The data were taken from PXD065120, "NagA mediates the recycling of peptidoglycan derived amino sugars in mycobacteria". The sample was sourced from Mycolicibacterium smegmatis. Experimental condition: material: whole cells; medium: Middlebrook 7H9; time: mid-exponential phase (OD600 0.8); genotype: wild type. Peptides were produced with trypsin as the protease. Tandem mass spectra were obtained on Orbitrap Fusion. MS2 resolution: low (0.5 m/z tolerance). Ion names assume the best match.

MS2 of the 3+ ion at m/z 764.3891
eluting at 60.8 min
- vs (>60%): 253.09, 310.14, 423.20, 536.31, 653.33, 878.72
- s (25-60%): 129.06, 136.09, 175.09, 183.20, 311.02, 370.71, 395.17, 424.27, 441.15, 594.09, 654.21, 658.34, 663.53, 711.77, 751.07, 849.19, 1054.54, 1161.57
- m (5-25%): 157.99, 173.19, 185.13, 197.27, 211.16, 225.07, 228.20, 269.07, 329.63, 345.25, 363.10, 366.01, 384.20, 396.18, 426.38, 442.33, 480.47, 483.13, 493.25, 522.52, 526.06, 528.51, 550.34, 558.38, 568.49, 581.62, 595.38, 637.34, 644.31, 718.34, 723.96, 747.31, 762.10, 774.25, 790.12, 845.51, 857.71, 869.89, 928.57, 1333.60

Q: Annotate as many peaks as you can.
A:
| m/z | ion |
|---|---|
| 175.09 | y1 +R |
| 441.15 | y3 +HE |
| 653.33 | y5 +PD |
| 1161.57 | y11 |
| 581.62 | y11^2 |
| 426.38 | y12^3 +D |
| 1333.60 | y13 +G |
| 723.96 | y14^2 +I |
| 483.13 | y14^3 |
| 878.72 | y17^2 +PIV |
| 253.09 | b2 +DH |
| 310.14 | b3 +G |
| 423.20 | b4 +L |
| 536.31 | b5 +L |
| 845.51 | b8 +PIV |
| 663.53 | b20^3 |
| 658.34 | y13-18^2 |
| 225.07 | a2 |
| 424.27 | b4+i |
| 442.33 | y3+i |
| 654.21 | y5+i |

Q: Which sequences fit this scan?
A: {"DHGLLPIVIGDATGAAHPDHER": "99%"}